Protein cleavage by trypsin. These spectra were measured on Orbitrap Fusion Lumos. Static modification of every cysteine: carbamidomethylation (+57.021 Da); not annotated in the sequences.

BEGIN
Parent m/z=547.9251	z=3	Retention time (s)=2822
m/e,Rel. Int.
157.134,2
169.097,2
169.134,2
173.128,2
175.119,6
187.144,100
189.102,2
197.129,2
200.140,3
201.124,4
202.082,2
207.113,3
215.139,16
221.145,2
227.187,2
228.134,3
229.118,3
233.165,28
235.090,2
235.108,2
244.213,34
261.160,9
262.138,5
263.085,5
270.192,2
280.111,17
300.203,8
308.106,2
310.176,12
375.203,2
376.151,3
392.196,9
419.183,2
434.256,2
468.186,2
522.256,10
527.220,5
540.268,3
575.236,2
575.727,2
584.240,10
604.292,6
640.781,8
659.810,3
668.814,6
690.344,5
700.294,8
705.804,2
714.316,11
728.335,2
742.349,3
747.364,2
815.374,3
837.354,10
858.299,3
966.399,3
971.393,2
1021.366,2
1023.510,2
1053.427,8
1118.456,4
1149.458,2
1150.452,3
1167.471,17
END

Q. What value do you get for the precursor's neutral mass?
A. 1640.753 Da; that is (m/z − 1.00728) times 3.

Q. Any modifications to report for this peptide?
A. No, none to report.

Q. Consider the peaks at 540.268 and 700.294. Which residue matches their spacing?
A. With a residue mass of 160.031, cysteine (C) with carbamidomethylation matches the gap of 160.026.

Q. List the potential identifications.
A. TLFINSEHCTEYK (high)

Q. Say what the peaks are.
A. 310.176 y2, 540.268 y4, 700.294 y5, 837.354 y6, 419.183 y6 2+, 966.399 y7, 1053.427 y8, 527.220 y8 2+, 1167.471 y9, 584.240 y9 2+, 640.781 y10 2+, 714.316 y11 2+, 215.139 b2, 522.256 y4-H2O, 1149.458 y9-H2O, 1150.452 y9-NH3, 575.236 y9-H2O 2+, 575.727 y9-NH3 2+, 705.804 y11-NH3 2+, 197.129 b2-H2O, 187.144 a2, 200.140 int(IN-CO), 202.082 int(NS), 228.134 int(IN), 233.165 int(LF-CO), 261.160 int(LF), 375.203 int(FIN), 468.186 int(NSEH)

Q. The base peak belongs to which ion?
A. The m/z 187.144 peak is a2, meaning the first 2 residues (TL), charge 1+, minus CO.

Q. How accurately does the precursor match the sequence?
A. Error in ppm: +1.8 (calculated m/z 547.9241).